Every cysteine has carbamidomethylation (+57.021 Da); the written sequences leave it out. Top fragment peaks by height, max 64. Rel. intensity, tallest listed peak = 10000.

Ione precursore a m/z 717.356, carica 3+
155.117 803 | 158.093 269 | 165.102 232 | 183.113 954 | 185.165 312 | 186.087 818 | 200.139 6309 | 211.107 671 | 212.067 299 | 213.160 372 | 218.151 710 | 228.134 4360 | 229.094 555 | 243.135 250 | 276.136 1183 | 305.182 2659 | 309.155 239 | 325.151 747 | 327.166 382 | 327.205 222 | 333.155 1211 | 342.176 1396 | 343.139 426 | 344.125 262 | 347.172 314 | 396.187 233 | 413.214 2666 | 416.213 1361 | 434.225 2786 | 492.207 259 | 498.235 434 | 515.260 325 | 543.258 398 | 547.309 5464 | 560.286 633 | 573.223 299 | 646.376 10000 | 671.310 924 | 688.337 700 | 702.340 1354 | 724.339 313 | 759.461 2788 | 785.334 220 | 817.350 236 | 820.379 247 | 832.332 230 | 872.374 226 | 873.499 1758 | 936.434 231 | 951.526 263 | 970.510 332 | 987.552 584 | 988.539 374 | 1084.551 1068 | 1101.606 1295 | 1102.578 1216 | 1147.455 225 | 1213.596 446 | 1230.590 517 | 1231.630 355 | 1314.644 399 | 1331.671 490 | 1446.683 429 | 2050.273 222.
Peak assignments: y6 646.376, a2 200.139, y5 547.309, b2 228.134, y7 759.461, y4 434.225, b4 413.214, y3 305.182, y8 873.499, b3 342.176, y4-H2O 416.213, y10 1101.606, internal-NAF 333.155, internal-FQ 276.136, y10-NH3 1084.551, b6-NH3 671.310, internal-NA 186.087, b3-NH3 325.151, y2 218.151, b6 688.337, b2-NH3 211.107, b5 560.286, y9 987.552, internal-NN 229.094, y12 1331.671, y11-NH3 1213.596, internal-NNN 343.139, y12-NH3 1314.644, b5-NH3 543.258, internal-IV 213.160, y9-NH3 970.510, internal-AFQ 347.172, internal-IV-CO 185.165, internal-NA-CO 158.093, internal-IE 243.135, b4-NH3 396.187, internal-NIV 327.205
Best candidate: NLNAFQMTENNNIVIESAK
Confidence in the match: confident, 99%
Not ruled out: none in contention
Formula: C91H148N26O32S
Calculated mass: 2149.0474 Da
Cleavages seen: 15 of 18
Protein match: Fimbrin (SMACR_06170, A0A8S8ZRL9)
Location: 208-226
Protein's organism: Sordaria macrospora

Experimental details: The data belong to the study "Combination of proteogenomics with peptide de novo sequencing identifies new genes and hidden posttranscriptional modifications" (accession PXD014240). The origin of the sample is Sordaria macrospora. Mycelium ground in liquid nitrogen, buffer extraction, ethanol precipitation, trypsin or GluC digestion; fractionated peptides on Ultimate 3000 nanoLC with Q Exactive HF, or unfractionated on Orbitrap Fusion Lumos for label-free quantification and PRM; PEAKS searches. The sample: strain: R19027 (wild type); genotype: wild type; genome: PRJNA391581; material: mycelium; time: 7 days; medium: BMM liquid medium; method: trypsin digestion, pH 8. Digested with trypsin.